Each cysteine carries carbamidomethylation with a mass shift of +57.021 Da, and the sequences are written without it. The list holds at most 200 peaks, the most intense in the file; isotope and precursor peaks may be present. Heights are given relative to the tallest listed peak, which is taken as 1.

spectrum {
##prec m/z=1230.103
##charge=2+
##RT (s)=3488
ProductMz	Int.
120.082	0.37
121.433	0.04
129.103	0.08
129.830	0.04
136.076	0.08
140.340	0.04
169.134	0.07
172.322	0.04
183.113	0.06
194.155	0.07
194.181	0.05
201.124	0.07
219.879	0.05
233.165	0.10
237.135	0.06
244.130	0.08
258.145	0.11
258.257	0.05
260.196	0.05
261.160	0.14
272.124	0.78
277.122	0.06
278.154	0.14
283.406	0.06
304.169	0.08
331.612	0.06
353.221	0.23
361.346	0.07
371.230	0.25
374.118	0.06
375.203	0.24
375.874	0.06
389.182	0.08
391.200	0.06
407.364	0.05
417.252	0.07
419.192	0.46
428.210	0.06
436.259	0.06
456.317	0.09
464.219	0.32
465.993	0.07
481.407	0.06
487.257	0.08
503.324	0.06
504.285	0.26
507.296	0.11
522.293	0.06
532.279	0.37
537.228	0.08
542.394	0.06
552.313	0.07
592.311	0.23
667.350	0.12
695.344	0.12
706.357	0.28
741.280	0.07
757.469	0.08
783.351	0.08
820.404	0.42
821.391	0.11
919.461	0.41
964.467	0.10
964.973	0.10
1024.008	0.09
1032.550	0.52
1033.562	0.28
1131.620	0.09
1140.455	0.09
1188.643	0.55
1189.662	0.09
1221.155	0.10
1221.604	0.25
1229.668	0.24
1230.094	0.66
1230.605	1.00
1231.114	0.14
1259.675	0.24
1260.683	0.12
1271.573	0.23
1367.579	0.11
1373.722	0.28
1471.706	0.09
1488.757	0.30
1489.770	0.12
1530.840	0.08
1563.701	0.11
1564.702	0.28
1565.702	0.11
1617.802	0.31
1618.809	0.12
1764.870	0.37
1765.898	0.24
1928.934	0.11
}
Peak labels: 278.154 (y2 +MK), 464.219 (y4 +GE), 592.311 (y5 +K), 706.357 (y6 +N), 820.404 (y7 +N), 919.461 (y8 +V), 1032.550 (y9 +I), 1131.620 (y10 +V), 1188.643 (y11 +G), 1259.675 (y12 +A), 1373.722 (y13 +N), 1488.757 (y14 +D), 1617.802 (y15 +E), 1764.870 (y16 +F), 964.467 (y17++ +Y), 272.124 (b3 +DGV), 419.192 (b4 +F), 532.279 (b5 +L), 695.344 (b6 +Y), 1271.573 (b11), 129.103 (y1-H2O), 389.182 (y3-H2O), 1471.706 (y14-NH3), 244.130 (a3), 391.200 (a4), 504.285 (a5), 667.350 (a6), 1221.604 (prec-NH3++), 233.165 (int FL-CO), 261.160 (int FL), 277.122 (int FE), 417.252 (int GVFL), 120.082 (imm. F), 136.076 (imm. Y), 964.973 (y17++ isotope), 1033.562 (y9 isotope), 1260.683 (y12 isotope), 1489.770 (y14 isotope), 1618.809 (y15 isotope)
Peptide candidates:
#1 DGVFLYFEDNAGVIVNNKGEMK [near certain]
PTMs: none | Elemental formula: C110H167N27O35S | Intensity explained: 58% | Cleavages seen: 17 of 21 | Protein: Large ribosomal subunit protein uL14 (RPL23, P62829) | Location: 92-113 | Organism: Homo sapiens | Observed mass: 2458.191 Da | Order taken from the database: D1-V3, G19-E20, M21-K22

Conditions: Biological source: Homo sapiens. Protein digestion was performed with trypsin. Fragmentation was carried out by HCD.